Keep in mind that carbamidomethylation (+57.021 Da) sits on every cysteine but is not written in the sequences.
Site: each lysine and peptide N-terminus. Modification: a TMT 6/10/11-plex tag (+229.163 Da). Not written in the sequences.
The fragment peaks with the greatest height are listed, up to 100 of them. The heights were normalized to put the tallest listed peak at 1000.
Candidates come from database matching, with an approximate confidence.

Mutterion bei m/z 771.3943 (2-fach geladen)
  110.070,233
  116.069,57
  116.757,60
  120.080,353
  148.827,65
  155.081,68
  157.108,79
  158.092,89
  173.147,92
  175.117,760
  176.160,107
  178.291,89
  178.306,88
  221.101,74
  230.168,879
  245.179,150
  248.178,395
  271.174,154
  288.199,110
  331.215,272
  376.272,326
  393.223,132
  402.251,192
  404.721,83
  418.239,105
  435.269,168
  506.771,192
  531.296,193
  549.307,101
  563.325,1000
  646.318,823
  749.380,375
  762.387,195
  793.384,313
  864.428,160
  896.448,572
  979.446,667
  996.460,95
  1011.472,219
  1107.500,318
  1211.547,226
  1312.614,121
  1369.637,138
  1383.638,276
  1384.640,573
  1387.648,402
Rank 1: TAEDFADQFLR (99%)
PTMs: only the fixed ones | Precursor mass error: +1.0 ppm | Observed mass: 1540.774 Da | Cleavage: one end was not made by the enzyme
Labelled peaks:
immonium F 120.080
y1-H2O 157.108
y1-NH3 158.092
y1 175.117
tag ion 230.168
y2-NH3 271.174
y2 288.199
b1 331.215
b2 402.251
y3-NH3 418.239
y3 435.269
b3 531.296
y4 563.325
b4 646.318
y6 749.380
prec-H2O 2+ 762.387
b5 793.384
b6 864.428
y7 896.448
b7 979.446
y8 1011.472
b8 1107.500
y10 1211.547

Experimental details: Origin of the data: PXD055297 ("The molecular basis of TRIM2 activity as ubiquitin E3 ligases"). The study covers Homo sapiens and Mus musculus. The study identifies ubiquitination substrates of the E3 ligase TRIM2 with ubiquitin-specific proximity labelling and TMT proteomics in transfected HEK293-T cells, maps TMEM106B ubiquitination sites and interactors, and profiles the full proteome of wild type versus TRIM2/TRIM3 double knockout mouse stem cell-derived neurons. Experimental condition: method: TMT isobaric labelling, high pH reversed-phase fractionation, nanoLC-MS/MS DDA; fraction: fraction 11. The proteins had been digested by trypsin. Acquired with HCD fragmentation.